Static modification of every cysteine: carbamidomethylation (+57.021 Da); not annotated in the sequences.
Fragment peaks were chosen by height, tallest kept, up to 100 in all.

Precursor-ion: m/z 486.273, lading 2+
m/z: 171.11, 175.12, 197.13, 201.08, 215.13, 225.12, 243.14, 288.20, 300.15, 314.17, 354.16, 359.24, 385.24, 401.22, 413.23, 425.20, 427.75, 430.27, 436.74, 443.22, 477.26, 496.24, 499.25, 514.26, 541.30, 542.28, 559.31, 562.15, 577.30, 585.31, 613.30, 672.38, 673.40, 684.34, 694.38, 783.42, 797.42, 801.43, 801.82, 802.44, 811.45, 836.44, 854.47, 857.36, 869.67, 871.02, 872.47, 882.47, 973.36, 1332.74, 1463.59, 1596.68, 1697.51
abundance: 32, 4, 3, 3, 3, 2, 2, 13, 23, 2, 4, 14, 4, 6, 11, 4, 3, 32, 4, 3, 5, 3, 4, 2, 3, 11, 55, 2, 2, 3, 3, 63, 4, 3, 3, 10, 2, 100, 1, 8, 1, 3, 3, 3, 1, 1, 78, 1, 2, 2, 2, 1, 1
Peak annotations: 171.11 [b2] | 175.12 [y1] | 201.08 [int AE] | 288.20 [y2] | 300.15 [b3] | 314.17 [int AEL] | 359.24 [y3] | 401.22 [y7++] | 413.23 [b4] | 430.27 [y4] | 436.74 [y8++] | 477.26 [precursor-H2O++] | 541.30 [y5-H2O] | 542.28 [b5] | 559.31 [y5] | 585.31 [a6] | 613.30 [b6] | 672.38 [y6] | 684.34 [b7] | 783.42 [y7-H2O] | 797.42 [b8] | 801.43 [y7] | 802.44 [y7 isotope] | 854.47 [y8-H2O] | 872.47 [y8]
Suggested sequence: VAELEAALR 0.99
Modified residues: none | Calculated monoisotopic mass: 970.5447 Da | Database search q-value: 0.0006 | Organism: Camelus dromedarius

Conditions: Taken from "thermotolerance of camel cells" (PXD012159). The origin of the sample is Camelus dromedarius. The sample: material: cells. Peptides were generated by digestion with trypsin. Instrument for these spectra: TripleTOF 5600.